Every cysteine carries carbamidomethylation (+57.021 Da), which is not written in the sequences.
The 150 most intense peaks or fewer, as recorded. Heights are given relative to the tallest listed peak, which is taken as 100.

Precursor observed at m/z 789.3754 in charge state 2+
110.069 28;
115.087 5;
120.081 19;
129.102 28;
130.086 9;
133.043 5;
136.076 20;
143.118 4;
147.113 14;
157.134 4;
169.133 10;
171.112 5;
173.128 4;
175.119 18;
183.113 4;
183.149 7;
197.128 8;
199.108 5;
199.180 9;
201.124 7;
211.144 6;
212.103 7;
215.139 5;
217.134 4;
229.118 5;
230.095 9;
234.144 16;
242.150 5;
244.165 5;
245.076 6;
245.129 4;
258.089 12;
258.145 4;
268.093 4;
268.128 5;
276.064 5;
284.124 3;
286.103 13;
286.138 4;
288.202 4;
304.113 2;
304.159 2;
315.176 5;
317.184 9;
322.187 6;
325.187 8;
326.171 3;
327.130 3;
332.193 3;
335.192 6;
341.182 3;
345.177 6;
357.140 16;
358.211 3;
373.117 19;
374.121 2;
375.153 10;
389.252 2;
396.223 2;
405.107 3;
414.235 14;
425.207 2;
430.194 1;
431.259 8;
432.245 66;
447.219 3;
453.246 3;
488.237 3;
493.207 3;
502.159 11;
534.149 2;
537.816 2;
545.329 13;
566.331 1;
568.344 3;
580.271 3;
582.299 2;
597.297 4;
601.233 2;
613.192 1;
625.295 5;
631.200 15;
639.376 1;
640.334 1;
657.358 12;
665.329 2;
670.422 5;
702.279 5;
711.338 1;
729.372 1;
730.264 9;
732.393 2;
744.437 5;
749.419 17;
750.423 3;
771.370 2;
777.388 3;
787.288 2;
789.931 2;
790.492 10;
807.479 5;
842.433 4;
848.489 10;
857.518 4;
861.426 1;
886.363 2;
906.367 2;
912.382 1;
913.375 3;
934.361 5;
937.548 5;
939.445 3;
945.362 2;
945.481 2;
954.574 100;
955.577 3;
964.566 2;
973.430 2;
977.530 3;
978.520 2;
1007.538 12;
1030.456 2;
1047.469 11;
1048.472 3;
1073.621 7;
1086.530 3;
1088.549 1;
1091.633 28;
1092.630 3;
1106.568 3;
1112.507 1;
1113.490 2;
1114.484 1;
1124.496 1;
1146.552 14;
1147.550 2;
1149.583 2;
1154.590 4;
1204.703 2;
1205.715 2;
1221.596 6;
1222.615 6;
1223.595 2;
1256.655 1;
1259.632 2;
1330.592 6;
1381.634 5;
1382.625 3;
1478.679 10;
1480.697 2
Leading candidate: VPCDEEVGFLPTSK (confident)
Mods: only the fixed ones | Chemical formula: C69H108N16O24S | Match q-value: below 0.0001 | Order taken from the database: none
Annotated peaks:
m/z 432.245: y4
m/z 129.102: y1-H2O
m/z 120.081: imm F
m/z 373.117: int PCD
m/z 749.419: y7
m/z 234.144: y2
m/z 631.200: int PCDEE
m/z 147.113: y1
m/z 414.235: y4-H2O
m/z 545.329: y5
m/z 502.159: int PCDE
m/z 1478.679: y13
m/z 848.489: y8
m/z 169.133: a2
m/z 730.264: b6
m/z 130.086: y1-NH3
m/z 317.184: y3-H2O
m/z 197.128: b2
m/z 1221.596: y11
m/z 335.192: y3
m/z 268.128: int EVG-H2O
m/z 133.043: imm C(cam)
m/z 702.279: a6
m/z 1381.634: y12
m/z 286.138: int EVG
m/z 405.107: int CDE
m/z 750.423: y7 isotope
m/z 1106.568: y10
m/z 977.530: y9
m/z 358.211: int FLP
m/z 534.149: int CDEE
m/z 732.393: y7-NH3
m/z 886.363: b8
m/z 374.121: int DEE
m/z 601.233: b5

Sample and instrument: Sampled organism(s): Schistosoma mansoni. Sample details: material: male head; time: adult, 45 days after mouse infection; sex: male. Proteolysis was carried out with trypsin.